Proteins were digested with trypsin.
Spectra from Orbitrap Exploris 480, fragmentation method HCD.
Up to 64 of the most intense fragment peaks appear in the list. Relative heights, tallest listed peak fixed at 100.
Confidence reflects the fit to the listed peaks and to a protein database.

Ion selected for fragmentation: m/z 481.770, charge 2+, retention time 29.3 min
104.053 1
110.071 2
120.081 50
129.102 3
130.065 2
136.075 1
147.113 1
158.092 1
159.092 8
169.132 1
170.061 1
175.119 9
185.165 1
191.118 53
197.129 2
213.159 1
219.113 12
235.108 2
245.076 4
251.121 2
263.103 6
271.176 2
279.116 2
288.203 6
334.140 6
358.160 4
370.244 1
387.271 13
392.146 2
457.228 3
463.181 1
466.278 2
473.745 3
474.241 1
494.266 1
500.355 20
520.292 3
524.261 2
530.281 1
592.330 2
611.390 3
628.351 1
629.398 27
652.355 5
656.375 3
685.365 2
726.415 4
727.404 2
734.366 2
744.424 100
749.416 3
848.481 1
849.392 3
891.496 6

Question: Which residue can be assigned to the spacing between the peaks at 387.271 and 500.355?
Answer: A residue mass of 113.084, that of leucine or isoleucine (L/I), matches the observed gap of 113.084.

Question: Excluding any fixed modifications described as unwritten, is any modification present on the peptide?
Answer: Negative.

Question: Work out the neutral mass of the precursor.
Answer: Using (m/z − 1.00728) × 2, the mass is 961.525 Da.

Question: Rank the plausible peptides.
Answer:
1. AFDELVIR, near certain

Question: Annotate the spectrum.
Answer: y6 744.42 | a2 191.12 | immonium F 120.08 | y5 629.40 | y4 500.36 | y3 387.27 | b2 219.11 | y1 175.12 | y7 891.50 | int. FD 263.10 | b3 334.14 | y2 288.20 | int. DE 245.08 | int. DEL 358.16 | y6-H2O 726.42 | y5-H2O 611.39 | int. DELV 457.23 | int. FD-CO 235.11 | y2-NH3 271.18 | int. FDE 392.15 | y6-NH3 727.40 | b4 463.18 | int. LV-CO 185.17 | y3-NH3 370.24 | int. LV 213.16 | y1-NH3 158.09

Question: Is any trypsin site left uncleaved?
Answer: None.

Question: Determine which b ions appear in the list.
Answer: b2, b3 and b4.